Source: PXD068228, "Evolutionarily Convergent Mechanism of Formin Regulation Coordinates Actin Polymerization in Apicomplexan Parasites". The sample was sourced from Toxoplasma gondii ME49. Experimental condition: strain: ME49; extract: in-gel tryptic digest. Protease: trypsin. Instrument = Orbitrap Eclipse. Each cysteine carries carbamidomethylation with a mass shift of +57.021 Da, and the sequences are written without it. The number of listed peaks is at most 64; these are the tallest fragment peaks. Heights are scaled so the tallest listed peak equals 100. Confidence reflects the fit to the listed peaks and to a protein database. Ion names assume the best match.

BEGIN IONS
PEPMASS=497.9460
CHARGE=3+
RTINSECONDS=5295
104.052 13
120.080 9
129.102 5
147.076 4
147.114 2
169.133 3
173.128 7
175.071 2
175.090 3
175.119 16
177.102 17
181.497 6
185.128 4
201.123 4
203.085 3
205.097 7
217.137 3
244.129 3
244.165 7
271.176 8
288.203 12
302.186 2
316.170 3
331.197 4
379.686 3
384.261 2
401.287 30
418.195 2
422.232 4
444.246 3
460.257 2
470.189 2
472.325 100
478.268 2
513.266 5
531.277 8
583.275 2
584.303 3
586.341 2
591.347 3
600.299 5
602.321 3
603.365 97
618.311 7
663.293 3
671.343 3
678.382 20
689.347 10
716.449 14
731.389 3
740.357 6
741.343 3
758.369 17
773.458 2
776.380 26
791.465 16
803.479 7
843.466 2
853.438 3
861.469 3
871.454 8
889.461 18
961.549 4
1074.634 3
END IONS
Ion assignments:
175.119 y1
288.203 y2
401.287 y3
472.325 y4
603.365 y5
302.186 y5²⁺
716.449 y6
803.479 y7
961.549 y9
1074.634 y10
175.071 b2
418.195 b4
531.277 b5
618.311 b6
689.347 b7
776.380 b8
889.461 b9
271.176 y2-NH3
384.261 y3-NH3
586.341 y5-NH3
513.266 b5-H2O
600.299 b6-H2O
671.343 b7-H2O
758.369 b8-H2O
379.686 b8-H2O²⁺
871.454 b9-H2O
147.076 a2
861.469 a9
173.128 internal LS-CO
175.090 internal MA-CO
185.128 internal AL
201.123 internal LS
203.085 internal MA
244.129 internal DK
316.170 internal LMA
444.246 internal SDKL
104.052 M immonium
Proposed peptide: SSDKLSASLMALLR (prob. 0.99)
Modifications: none
Elemental formula: C63H114N18O21S
Explained intensity: 76%
Backbone bonds with an ion: 11 of 13
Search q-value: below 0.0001
From protein: Glucose-6-phosphate 1-dehydrogenase (TGME49_278830, A0A125YW58)
Measured neutral mass: 1490.816 Da
Apparently also in the isolation window: GFLSLFSPK, 2+, precursor 498.28. Ions: y1 147.114, b2 205.097, y2 244.165, y3 331.197, y4 478.268, y5 591.347, y6 678.382, y7 791.465